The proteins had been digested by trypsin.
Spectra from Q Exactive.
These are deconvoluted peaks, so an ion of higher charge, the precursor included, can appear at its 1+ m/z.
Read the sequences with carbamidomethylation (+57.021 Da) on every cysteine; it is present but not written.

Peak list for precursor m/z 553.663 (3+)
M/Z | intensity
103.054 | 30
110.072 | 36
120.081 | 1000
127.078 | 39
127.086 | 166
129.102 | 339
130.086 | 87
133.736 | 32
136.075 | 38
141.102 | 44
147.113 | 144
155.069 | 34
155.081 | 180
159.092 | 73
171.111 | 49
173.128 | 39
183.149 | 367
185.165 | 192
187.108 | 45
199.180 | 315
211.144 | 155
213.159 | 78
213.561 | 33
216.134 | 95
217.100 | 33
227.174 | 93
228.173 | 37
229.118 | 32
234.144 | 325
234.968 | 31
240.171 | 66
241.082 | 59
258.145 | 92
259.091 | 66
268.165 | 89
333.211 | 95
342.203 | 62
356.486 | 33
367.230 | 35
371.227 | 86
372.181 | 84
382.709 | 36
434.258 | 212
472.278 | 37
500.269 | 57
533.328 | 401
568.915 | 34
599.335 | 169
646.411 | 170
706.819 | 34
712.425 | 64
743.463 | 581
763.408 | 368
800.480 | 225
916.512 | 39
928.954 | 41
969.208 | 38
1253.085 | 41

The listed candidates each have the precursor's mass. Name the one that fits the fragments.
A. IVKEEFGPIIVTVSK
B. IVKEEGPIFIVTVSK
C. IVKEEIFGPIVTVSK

Chosen: C (IVKEEIFGPIVTVSK). b and y ions matched to peaks: 8 for A, 8 for B and 12 for C.

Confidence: 0.99
Identified fragments:
120.08  imm F
743.46  y7
533.33  y5
183.15  int(PI-CO)
129.10  y1-H2O
234.14  y2
800.48  y8
434.26  y4
185.17  a2
155.08  int(GP)
646.41  y6
599.34  b5
127.09  int(GP-CO)
211.14  int(PI)
147.11  y1
216.13  y2-H2O
333.21  y3
258.15  int(KE)
268.17  int(GPI)
130.09  y1-NH3
213.16  b2
259.09  int(EE)
712.43  b6
241.08  int(EE-H2O)
500.27  int(KEEI)
187.11  int(VS)
916.51  b8
367.23  int(GPIV)